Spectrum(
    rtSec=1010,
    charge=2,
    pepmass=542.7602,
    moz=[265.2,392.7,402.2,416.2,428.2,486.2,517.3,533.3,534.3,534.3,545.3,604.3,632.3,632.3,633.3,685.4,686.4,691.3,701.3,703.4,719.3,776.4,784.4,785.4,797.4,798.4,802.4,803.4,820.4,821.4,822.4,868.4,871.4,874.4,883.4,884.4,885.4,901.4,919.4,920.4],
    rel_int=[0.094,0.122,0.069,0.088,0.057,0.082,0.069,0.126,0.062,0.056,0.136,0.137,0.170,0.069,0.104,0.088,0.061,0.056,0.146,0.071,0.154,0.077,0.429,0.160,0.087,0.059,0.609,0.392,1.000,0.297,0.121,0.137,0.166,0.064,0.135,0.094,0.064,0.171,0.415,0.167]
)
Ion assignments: 265.2 y2 +VF; 797.4 y7; 868.4 y8 +A; 416.2 b4; 545.3 b5 +E; 632.3 b6 +S; 719.3 b7 +S; 820.4 b8 +T; 919.4 b9 +V; 701.3 b7-H2O; 802.4 b8-H2O; 901.4 b9-H2O; 517.3 a5; 604.3 a6; 691.3 a7; 803.4 b8-H2O M+1; 821.4 b8 M+1; 920.4 b9 M+1
Potential peptides:
1. TDAKESSTVF | firm
Modifications: none; Calculated mass: 1083.5084 Da; Explained intensity: 65%; Cleavages seen: 8 of 9; Protein's organism: Homo sapiens; Measured neutral mass: 1083.506 Da

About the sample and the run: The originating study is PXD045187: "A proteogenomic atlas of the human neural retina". The sample under study is from Homo sapiens. Sample details: material: neural retina; clinical group: healthy (no visual impairment). The protease here was chymotrypsin. The experiment used timsTOF Pro 2 as its mass spectrometer. Expect fragment mass errors of up to 0.5 m/z.